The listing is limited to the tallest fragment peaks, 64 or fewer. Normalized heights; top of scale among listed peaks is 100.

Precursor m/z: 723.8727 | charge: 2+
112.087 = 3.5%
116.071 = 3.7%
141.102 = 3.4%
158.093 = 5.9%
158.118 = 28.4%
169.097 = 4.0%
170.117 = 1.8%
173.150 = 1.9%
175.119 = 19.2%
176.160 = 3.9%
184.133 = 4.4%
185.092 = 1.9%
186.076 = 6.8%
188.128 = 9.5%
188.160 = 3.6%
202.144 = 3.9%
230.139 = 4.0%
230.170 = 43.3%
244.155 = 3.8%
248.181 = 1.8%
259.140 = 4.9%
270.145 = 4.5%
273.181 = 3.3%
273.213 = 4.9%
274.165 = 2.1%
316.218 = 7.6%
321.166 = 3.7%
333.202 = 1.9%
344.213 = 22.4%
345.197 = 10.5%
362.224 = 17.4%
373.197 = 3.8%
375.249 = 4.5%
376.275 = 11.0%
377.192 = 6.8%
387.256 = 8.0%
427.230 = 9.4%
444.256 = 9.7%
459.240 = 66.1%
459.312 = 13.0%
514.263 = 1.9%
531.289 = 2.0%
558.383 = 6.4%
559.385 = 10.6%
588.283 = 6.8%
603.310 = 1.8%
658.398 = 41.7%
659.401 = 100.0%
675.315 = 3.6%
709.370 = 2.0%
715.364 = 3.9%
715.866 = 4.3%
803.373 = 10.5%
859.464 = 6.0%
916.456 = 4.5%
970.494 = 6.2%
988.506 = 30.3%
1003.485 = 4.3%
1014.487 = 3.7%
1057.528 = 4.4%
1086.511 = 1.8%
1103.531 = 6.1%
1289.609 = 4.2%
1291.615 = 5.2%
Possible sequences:
* (+229.16)-NDESQLSPATR 0.99
PTMs: a TMT 6/10/11-plex tag on the N-terminus
Chemical formula: C56[13C]4H100N17[15N]O23
Species: Mus musculus
Order not fixed by the main ion series: P8-T10
Ion assignments: 459.240 b2+; 230.170 cleaved tag; 988.506 y9+; 344.213 b1+; 175.119 y1+; 803.373 b5+; 444.256 y4+; 427.230 y4-NH3+; 316.218 a1+; 588.283 b3+; 970.494 y9-H2O+; 1103.531 y10+; 859.464 y8+; 158.093 y1-NH3+; 259.140 y2-NH3+; 270.145 int(PAT); 916.456 b6+; 715.866 precursor-NH3++ 13C; 1003.485 b7+; 715.364 precursor-NH3++; 675.315 b4+; 112.087 imm(R-NH3); 531.289 y5+; 514.263 y5-NH3+; 1086.511 y10-NH3+

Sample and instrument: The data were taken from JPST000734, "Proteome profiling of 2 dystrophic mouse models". The sample comes from Mus musculus. Sample conditions: strain: C57BL/6 background; material: tibialis anterior muscle; health: mixed: healthy and Duchenne muscular dystrophy models; time: 80 weeks of age; multiplexed genotypes: wild type, mdx, mdx52 (3 mice each); fraction: IEF fraction 18. Proteolytic enzyme: trypsin. Spectra from Q Exactive, fragmentation method HCD.